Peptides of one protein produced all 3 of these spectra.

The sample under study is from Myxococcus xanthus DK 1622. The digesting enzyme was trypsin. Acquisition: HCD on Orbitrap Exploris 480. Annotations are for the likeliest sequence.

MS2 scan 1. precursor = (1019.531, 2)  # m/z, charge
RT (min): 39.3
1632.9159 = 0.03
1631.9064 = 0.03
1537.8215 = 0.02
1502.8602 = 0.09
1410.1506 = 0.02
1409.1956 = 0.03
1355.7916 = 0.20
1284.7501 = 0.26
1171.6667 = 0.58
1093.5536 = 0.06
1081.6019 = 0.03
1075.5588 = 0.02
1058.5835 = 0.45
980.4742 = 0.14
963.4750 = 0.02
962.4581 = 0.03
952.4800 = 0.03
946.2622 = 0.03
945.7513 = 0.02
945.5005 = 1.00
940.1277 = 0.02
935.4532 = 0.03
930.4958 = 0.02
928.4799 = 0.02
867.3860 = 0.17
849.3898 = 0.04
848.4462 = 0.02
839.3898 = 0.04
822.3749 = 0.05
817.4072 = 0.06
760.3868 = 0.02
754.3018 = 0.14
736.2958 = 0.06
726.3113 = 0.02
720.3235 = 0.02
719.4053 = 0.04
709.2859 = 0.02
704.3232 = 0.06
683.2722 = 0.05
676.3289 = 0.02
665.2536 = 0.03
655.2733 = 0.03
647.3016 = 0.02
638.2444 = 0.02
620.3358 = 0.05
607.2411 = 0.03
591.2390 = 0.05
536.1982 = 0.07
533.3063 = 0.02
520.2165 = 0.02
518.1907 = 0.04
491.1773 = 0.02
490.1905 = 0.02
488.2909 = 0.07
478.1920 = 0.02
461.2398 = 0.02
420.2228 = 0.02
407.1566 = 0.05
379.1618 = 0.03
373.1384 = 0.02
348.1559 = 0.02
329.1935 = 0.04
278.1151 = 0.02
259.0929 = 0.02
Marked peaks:
internal EE 259.0929
b3 278.1151
internal EFA 348.1559
internal GGEE 373.1384
a4 379.1618
b4 407.1566
y4 420.2228
internal EFAI 461.2398
b5-H2O 518.1907
y5 533.3063
b5 536.1982
y6 620.3358
a6 655.2733
b6-H2O 665.2536
b6 683.2722
y7 719.4053
a7 726.3113
b7-H2O 736.2958
b7 754.3018
a8 839.3898
y8 848.4462
b8 867.3860
y9-NH3 928.4799
y9 945.5005
a9 952.4800
b9-H2O 962.4581
b9 980.4742
y10 1058.5835
b10-H2O 1075.5588
b10 1093.5536
y11 1171.6667
y12 1284.7501
y13 1355.7916
y14 1502.8602
y15 1631.9064
y15 isotope 1632.9159
Peptide matches:
- YGGEEFAILLPEVSLSGTR | 0.99

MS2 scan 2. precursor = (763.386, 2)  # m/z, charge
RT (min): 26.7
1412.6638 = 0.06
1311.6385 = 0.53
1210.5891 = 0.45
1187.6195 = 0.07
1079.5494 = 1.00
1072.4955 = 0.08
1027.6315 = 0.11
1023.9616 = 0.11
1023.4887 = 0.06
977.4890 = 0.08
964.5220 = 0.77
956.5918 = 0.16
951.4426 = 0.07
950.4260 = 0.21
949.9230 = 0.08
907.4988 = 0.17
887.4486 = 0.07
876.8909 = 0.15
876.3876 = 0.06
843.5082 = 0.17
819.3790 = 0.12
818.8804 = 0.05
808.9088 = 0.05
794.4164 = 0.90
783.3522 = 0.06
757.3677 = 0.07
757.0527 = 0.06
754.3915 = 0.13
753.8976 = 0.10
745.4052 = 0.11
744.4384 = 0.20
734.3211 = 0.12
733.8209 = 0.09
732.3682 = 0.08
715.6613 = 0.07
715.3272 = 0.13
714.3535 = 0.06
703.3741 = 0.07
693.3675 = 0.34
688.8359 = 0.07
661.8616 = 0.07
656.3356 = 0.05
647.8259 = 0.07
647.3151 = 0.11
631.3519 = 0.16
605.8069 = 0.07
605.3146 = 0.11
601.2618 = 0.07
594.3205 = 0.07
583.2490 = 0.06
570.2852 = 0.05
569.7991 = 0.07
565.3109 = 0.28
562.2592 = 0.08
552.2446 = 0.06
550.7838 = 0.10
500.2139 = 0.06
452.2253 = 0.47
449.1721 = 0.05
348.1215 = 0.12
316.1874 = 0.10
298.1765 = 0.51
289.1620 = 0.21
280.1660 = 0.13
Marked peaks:
y2 289.1620
b3-H2O 298.1765
b3 316.1874
internal TMD 348.1215
internal TTMD 449.1721
y3 452.2253
b5 562.2592
y4 565.3109
b6-H2O 601.2618
y11-H2O 2+ 647.3151
y5 693.3675
b7-H2O 714.3535
y6 794.4164
y7 907.4988
y8 964.5220
y9 1079.5494
y10 1210.5891
y11 1311.6385
Peptide matches:
- LTTMDGLTQIYNR | 0.99
Likely interfering peptide: EGPNTALVLGTANIR, charge 2, m/z 763.42; its peaks: y6 631.3519, y7 744.4384, y8 843.5082, y9 956.5918, y10 1027.6315

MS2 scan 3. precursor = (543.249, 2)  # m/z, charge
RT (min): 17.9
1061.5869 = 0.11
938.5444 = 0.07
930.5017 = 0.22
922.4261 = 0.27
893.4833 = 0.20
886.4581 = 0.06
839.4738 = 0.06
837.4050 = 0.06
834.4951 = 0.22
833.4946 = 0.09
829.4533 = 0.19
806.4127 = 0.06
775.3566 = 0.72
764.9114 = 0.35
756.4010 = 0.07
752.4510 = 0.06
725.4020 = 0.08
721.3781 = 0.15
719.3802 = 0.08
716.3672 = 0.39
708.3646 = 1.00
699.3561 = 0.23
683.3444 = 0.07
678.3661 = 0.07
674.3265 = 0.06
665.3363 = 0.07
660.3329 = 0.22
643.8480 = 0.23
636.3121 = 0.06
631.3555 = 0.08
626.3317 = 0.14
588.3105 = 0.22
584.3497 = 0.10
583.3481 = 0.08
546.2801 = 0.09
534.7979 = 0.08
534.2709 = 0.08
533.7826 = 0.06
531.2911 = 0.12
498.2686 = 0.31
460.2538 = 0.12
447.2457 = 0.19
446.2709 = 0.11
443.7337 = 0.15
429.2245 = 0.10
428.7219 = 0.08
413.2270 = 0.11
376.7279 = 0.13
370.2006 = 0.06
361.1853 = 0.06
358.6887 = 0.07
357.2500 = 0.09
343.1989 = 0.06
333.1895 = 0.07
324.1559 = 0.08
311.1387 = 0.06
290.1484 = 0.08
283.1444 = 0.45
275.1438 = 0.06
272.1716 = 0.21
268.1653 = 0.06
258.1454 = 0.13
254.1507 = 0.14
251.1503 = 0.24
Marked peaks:
a2 283.1444
y2 290.1484
b2 311.1387
y4 531.2911
y5 660.3329
y6 775.3566
y7 922.4261
Peptide matches:
- YFDEQLDR | 0.99

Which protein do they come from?
diguanylate cyclase (MXAN_4029, Q1D565).

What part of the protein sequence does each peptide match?
LTTMDGLTQIYNR (130-142), YFDEQLDR (144-151), YGGEEFAILLPEVSLSGTR (209-227).

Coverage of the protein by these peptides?
The protein has 291 residues and they cover 40 of them (14%).